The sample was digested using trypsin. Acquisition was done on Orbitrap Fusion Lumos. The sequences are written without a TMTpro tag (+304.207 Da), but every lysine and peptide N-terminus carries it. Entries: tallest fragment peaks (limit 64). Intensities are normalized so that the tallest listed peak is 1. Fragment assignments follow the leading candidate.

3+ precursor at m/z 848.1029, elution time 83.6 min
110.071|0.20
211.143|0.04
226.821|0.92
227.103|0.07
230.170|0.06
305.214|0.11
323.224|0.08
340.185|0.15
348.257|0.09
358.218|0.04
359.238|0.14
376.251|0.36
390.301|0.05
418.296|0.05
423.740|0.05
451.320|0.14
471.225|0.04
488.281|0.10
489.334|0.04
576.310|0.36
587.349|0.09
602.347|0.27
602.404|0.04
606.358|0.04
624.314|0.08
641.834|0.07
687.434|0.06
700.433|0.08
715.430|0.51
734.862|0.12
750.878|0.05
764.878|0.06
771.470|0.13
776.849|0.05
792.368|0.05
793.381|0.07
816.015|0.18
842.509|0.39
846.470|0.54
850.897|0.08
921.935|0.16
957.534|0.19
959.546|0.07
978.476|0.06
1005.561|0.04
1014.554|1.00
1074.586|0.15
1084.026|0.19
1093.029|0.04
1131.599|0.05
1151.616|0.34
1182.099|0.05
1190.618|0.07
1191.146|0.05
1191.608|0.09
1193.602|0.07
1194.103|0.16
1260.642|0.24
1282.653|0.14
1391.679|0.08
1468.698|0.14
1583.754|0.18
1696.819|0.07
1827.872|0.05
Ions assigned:
y3 +AIR: 359.238
y4 +E: 488.281
y5 +V: 587.349
y6 +L: 700.433
y7 +A: 771.470
y8 +A: 842.509
y9 +D: 957.534
y10 +G: 1014.554
y11 +H: 1151.616
y11^2+: 576.310
y12 +M: 1282.653
y12^2+: 641.834
y14^2+ +GE: 734.862
y15 +D: 1583.754
y15^2+: 792.368
y16 +I: 1696.819
y17 +M: 1827.872
y20^2+ +PEL: 1084.026
b1 +A: 376.251
b3 +PE: 602.347
b4 +L: 715.430
b5 +M: 846.470
b6 +I: 959.546
b7 +D: 1074.586
b8 +G: 1131.599
b9 +E: 1260.642
b10 +M: 1391.679
b11^2+ +H: 764.878
b12^2+ +G: 793.381
b13^2+ +D: 850.897
b15^2+ +AA: 921.935
b16^2+ +L: 978.476
a1: 348.257
a4: 687.434
int(PE): 227.103
int(PEL): 340.185
int(PELM): 471.225
imm H: 110.071
cleaved tag: 305.214
Candidate sequences:
- APELMIDGEMHGDAALVEAIR - confident
Modified residues: only the fixed ones; Formula: C103[13C]7H181N27[15N]2O35S2; Theoretical neutral mass: 2541.2892 Da; Precursor error: -0.9 ppm; Intensity explained: 73%; Precursor neutral mass: 2541.287 Da